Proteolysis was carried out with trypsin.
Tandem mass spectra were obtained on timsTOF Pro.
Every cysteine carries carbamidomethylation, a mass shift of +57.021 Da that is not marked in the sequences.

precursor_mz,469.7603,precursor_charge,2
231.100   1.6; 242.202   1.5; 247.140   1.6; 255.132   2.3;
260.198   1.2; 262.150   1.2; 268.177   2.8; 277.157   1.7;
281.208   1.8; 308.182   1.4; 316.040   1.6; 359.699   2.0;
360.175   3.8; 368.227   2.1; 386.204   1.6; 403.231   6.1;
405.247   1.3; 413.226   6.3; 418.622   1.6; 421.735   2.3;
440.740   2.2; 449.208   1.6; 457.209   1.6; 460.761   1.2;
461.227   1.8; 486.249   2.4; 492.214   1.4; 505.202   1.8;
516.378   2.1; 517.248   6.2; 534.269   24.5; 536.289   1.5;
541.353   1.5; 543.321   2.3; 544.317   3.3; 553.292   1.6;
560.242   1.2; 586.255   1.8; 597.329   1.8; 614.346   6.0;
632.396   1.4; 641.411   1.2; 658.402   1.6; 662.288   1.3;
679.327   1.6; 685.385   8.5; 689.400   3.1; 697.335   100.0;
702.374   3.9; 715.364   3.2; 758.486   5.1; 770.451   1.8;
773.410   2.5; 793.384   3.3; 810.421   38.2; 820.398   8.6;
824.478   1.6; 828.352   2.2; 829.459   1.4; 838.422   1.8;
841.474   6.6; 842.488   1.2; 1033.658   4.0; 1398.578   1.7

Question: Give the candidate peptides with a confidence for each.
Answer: KIYMLDR
ID confidence: confident, 99%
Competing matches: none close

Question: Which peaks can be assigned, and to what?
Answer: 277.157 -> internal-IY, 386.204 -> y3-NH3, 403.231 -> y3, 405.247 -> b3, 460.761 -> parent-H2O(2+), 517.248 -> y4-NH3, 534.269 -> y4, 536.289 -> b4, 679.327 -> y5-H2O, 697.335 -> y5, 793.384 -> y6-NH3, 810.421 -> y6